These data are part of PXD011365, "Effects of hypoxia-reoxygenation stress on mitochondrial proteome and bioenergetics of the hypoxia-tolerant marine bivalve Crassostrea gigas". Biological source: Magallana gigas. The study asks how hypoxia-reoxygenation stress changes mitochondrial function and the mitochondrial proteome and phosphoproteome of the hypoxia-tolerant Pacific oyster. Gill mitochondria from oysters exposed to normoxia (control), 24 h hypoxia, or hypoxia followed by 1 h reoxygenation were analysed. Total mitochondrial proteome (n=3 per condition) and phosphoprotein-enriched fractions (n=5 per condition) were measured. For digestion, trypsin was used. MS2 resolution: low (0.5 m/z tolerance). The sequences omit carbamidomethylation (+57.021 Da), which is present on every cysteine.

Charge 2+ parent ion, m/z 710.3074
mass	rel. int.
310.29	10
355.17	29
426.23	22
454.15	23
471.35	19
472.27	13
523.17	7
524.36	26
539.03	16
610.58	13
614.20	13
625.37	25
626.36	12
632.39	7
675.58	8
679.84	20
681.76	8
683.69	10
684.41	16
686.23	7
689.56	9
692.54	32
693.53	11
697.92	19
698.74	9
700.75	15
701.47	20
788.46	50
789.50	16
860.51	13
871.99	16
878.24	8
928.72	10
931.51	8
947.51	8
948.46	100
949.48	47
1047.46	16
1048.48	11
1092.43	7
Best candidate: EAGDVCYTDVYK
Conf.: 99%
Next best: -
Modified residues: only the fixed ones
Theoretical neutral mass: 1418.6024 Da
Precursor mass error: -1.5 ppm
Cleavages seen: 7 of 11
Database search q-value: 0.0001
Neutral mass: 1418.600 Da
Order not shown by the fragments: E1-A2, G3-D4, D9-V10, Y11-K12
Matched peaks: y7 = 948.46, y6 = 788.46, y7 M+1 = 949.48, b4-H2O = 355.17, y4 = 524.36, y5 = 625.37, b5-H2O = 454.15, precursor-H2O++ = 701.47, y8 = 1047.46, y6 M+1 = 789.50, b6-H2O = 614.20, b5 = 472.27, y10++ = 610.58, y5 M+1 = 626.36, y8 M+1 = 1048.48, y2 = 310.29, b8-H2O = 878.24, y7-NH3 = 931.51, b6 = 632.39, b10-H2O = 1092.43